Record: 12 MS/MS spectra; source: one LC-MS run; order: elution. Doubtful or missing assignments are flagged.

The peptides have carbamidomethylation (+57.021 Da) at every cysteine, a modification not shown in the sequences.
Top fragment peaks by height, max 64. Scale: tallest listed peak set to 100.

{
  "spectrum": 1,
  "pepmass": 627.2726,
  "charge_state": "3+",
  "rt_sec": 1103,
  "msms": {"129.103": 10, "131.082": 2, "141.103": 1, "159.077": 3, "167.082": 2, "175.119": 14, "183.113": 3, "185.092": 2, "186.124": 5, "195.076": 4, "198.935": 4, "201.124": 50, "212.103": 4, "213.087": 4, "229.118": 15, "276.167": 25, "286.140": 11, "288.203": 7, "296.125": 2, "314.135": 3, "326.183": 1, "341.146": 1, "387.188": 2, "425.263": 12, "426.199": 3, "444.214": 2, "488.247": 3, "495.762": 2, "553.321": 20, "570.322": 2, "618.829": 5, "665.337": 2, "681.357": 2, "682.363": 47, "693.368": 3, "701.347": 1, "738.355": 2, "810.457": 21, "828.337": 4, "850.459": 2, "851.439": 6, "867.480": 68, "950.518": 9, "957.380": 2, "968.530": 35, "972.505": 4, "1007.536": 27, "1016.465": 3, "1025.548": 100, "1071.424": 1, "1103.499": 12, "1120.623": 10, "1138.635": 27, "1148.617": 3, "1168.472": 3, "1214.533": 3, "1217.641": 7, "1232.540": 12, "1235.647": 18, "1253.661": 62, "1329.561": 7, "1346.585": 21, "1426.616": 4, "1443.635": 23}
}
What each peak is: none made
Ranked matches: no reliable match
Several fragments fit a peptide of similar m/z: DLGTGKEQHIR (2+), giving y1 175.119, b2 229.118, b3 286.140, y2 288.203, b4 387.188, y3 425.263, y4 553.321, y5 682.363, b7 701.347, y6 810.457, y7 867.480, y8 968.530, y9 1025.548, y10 1138.635

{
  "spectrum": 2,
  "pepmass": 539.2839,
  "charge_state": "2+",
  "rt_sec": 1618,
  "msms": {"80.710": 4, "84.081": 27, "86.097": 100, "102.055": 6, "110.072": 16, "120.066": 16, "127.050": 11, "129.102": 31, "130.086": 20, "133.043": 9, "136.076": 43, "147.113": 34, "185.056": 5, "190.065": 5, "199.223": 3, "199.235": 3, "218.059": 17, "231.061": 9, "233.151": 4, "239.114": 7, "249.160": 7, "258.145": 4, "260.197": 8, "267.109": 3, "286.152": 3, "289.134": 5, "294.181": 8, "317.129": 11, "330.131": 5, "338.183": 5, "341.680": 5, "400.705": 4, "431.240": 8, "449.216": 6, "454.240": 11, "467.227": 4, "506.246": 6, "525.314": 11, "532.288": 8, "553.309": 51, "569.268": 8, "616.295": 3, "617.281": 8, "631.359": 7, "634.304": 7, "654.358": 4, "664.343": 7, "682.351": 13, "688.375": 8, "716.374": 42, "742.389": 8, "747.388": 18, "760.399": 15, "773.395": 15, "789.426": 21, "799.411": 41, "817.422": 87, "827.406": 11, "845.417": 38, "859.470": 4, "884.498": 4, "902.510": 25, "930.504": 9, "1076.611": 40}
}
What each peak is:
| m/z | ion |
|---|---|
| 120.066 | y1 +T |
| 233.151 | y2 +I |
| 569.268 | b5 |
| 682.351 | b6 +L |
| 341.680 | b6(2+) |
| 845.417 | b7 +Y |
| 102.055 | y1-H2O |
| 664.343 | b6-H2O |
| 827.406 | b7-H2O |
| 654.358 | a6 |
| 338.183 | int HSL |
| 467.227 | int EHSL |
| 84.081 | Imm-K-NH3 |
| 86.097 | Imm-L/I |
| 110.072 | Imm-H |
| 136.076 | Imm-Y |
Ranked matches:
* SKEHSLYIT: 55%
Another precursor seems to contribute: REPAVYTIK (2+), giving y1 147.113, y2 260.197, b2 286.152, b4 454.240, b5 553.309, b6 716.374, b7 817.422, b8 930.504

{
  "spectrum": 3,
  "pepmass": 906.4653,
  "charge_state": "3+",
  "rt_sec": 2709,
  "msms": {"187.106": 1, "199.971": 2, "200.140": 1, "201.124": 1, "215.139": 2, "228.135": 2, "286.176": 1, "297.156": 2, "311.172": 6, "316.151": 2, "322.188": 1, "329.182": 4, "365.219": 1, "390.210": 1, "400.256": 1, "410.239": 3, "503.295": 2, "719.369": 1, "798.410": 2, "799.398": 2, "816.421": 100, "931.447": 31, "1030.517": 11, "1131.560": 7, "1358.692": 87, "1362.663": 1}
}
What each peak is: none made
Ranked matches: no confident match

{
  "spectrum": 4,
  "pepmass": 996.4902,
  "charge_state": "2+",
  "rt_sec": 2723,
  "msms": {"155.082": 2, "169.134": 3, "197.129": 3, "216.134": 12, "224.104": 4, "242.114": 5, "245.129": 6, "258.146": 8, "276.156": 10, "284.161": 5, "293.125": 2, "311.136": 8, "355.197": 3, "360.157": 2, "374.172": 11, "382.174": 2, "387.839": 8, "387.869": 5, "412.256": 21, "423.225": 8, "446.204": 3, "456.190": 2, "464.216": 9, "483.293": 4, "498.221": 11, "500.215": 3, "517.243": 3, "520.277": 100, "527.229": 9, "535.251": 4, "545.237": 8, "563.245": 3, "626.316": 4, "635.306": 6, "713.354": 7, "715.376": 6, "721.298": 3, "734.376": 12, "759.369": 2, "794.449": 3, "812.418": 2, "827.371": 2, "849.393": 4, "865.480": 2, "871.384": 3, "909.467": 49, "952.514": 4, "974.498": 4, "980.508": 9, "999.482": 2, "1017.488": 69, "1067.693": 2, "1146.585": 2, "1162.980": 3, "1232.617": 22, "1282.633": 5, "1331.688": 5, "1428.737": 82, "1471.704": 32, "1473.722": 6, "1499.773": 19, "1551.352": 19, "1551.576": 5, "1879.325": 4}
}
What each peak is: none made
Ranked matches: unknown
Several fragments fit a peptide of similar m/z: GPSSYAPVSKPADVDPFEK (2+), giving b2 155.082, b3 242.114, y2 276.156, y3 423.225, y4 520.277, b6 563.245, y5 635.306, y6 734.376, b8 759.369, y7 849.393, b10 974.498, y9 1017.488, y11 1232.617, y12 1331.688, y13 1428.737, b15 1471.704, y14 1499.773

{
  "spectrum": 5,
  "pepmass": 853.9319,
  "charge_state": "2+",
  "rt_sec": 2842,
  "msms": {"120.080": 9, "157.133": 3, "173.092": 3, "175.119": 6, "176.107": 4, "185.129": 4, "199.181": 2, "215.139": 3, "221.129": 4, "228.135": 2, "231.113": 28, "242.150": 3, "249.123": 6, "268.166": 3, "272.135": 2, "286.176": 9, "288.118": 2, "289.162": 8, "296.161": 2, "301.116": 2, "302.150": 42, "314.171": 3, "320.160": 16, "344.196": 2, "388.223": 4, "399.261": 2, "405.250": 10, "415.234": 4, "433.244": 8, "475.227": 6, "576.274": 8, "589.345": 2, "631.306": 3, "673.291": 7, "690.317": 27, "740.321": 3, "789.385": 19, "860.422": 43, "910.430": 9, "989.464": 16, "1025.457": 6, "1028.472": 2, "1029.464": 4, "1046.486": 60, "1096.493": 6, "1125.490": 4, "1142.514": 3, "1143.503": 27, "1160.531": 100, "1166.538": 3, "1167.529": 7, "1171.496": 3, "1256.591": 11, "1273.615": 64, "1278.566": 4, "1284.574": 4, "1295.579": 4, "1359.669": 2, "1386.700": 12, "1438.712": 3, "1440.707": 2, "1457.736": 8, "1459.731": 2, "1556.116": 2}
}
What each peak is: none made
Ranked matches: not identified
Several fragments fit a peptide of similar m/z: FTALLNGEAVNTGENR (2+), giving y1 175.119, b2 249.123, y2 289.162, b3 320.160, b4 433.244, y4 475.227, y5 576.274, y6 690.317, y7 789.385, y8 860.422, y9 989.464, y10 1046.486, y11 1160.531, y12 1273.615, y13 1386.700, y14 1457.736

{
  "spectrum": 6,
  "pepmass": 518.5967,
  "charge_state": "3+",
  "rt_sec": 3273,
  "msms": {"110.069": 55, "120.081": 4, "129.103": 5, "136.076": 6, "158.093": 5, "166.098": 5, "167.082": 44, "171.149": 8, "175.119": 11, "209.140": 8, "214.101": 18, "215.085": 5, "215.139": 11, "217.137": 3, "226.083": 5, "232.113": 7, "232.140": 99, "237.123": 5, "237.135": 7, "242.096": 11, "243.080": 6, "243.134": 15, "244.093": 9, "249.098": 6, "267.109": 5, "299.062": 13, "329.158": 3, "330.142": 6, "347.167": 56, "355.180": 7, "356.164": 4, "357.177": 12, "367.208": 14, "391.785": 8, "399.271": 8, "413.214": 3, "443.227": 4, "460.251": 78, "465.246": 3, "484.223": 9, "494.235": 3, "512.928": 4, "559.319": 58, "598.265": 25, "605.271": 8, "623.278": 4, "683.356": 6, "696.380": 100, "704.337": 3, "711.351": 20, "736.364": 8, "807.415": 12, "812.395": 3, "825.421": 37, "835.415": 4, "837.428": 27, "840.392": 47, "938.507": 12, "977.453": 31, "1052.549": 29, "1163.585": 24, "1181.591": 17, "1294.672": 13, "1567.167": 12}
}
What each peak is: none made
Ranked matches: none found

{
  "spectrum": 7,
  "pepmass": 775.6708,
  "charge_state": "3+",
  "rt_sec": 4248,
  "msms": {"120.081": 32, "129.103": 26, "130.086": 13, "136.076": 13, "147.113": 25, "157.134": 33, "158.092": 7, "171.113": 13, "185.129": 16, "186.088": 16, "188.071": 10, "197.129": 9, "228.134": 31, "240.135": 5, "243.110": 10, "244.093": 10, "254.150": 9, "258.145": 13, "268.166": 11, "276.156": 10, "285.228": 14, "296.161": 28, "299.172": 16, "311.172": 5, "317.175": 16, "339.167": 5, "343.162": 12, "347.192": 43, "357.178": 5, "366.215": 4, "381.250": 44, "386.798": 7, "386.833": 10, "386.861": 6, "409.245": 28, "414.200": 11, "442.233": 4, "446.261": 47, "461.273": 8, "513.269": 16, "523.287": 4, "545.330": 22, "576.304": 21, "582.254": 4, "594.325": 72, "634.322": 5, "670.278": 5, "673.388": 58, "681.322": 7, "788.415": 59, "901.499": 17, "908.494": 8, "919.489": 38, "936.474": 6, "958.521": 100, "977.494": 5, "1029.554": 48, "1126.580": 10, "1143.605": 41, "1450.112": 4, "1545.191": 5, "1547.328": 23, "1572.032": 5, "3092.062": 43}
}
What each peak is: none made
Ranked matches: no confident match

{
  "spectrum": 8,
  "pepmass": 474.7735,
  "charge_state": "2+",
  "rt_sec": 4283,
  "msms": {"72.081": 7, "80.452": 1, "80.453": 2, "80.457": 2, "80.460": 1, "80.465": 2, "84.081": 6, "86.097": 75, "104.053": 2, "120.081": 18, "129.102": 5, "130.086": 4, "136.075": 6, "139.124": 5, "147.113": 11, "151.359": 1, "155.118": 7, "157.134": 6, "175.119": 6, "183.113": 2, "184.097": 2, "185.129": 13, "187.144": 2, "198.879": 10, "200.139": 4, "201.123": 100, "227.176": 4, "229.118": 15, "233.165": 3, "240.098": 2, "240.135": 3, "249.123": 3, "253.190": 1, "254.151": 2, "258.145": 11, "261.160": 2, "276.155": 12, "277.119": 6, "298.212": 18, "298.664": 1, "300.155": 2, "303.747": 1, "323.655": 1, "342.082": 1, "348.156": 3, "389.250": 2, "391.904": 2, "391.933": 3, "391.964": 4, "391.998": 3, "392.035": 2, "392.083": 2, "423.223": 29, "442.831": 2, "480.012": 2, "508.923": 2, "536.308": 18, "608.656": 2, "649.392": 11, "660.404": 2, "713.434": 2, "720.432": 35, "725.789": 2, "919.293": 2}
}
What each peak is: none made
Ranked matches: no confident match

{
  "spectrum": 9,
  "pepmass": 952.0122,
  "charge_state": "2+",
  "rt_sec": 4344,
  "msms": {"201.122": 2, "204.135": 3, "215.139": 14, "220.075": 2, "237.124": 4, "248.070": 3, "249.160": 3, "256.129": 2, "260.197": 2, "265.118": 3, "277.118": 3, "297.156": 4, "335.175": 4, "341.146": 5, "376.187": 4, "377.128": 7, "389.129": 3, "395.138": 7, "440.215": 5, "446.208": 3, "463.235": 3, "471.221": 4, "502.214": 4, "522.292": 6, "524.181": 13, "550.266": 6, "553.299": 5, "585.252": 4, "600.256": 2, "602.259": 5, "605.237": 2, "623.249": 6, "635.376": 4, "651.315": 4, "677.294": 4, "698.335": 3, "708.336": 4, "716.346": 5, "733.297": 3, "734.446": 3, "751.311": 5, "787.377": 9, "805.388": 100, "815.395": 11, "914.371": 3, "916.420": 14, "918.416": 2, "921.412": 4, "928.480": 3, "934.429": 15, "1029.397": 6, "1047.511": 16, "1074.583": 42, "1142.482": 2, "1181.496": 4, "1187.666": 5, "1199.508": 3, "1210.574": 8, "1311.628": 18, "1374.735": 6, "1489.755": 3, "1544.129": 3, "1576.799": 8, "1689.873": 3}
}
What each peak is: none made
Ranked matches: not identified
Several fragments fit a peptide of similar m/z: CSFEVGAYDLGMNVTYLEPGTSQMGK (3+), giving y2 204.135, b2 248.070, y3 335.175, b3 395.138, y4 463.235, b4 524.181, y5 550.266, b5 623.249, y6 651.315, y7 708.336, b7 751.311, y8 805.388, b8 914.371, y9 934.429, b9 1029.397, y10 1047.511, b10 1142.482, b11 1199.508, y11 1210.574, y12 1311.628

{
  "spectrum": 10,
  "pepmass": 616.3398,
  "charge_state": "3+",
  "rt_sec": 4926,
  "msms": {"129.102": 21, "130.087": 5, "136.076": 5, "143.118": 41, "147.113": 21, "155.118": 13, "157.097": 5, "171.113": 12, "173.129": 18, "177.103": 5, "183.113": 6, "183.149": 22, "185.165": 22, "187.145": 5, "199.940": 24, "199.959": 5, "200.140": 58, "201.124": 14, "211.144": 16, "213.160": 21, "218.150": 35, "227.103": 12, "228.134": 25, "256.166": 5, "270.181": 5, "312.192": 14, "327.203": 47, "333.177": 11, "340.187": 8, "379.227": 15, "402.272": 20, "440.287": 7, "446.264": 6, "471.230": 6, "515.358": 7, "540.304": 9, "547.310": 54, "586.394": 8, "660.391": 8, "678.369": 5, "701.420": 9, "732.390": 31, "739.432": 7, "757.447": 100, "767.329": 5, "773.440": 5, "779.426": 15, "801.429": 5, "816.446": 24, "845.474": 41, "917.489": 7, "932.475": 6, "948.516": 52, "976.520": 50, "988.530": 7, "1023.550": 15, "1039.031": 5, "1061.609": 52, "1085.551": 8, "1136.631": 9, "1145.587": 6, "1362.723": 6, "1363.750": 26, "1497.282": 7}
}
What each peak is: none made
Ranked matches: no reliable match
Several fragments fit a peptide of similar m/z: NIVIVGFDATDDAIAAIK (3+), giving y1 147.113, b2 228.134, b3 327.203, y4 402.272, b4 440.287, y5 515.358, y6 586.394, y7 701.420, y8 816.446, y9 917.489, y10 988.530, b11 1145.587

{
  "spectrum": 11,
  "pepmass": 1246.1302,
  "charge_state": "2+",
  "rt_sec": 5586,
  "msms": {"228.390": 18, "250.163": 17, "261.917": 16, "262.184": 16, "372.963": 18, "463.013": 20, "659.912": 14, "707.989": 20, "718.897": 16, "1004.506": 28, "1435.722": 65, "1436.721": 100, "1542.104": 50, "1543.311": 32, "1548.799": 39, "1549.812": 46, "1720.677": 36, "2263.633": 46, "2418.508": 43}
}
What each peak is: none made
Ranked matches: unidentified

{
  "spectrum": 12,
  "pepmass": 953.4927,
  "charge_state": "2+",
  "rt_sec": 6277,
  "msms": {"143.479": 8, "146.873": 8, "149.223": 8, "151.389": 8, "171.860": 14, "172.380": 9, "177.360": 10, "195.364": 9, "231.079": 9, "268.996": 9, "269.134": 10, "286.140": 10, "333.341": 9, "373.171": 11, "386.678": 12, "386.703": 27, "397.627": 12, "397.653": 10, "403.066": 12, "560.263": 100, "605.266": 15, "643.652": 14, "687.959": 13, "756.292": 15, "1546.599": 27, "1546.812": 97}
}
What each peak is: none made
Ranked matches: unknown

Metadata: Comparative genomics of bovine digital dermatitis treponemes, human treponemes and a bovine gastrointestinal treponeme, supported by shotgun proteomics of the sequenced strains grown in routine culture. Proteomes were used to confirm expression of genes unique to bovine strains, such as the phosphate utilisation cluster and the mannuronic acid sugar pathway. Conditions of this sample: organism: Treponema phagedenis; material: cell pellet. Digestion was done with trypsin. The instrument in this experiment was Q Exactive.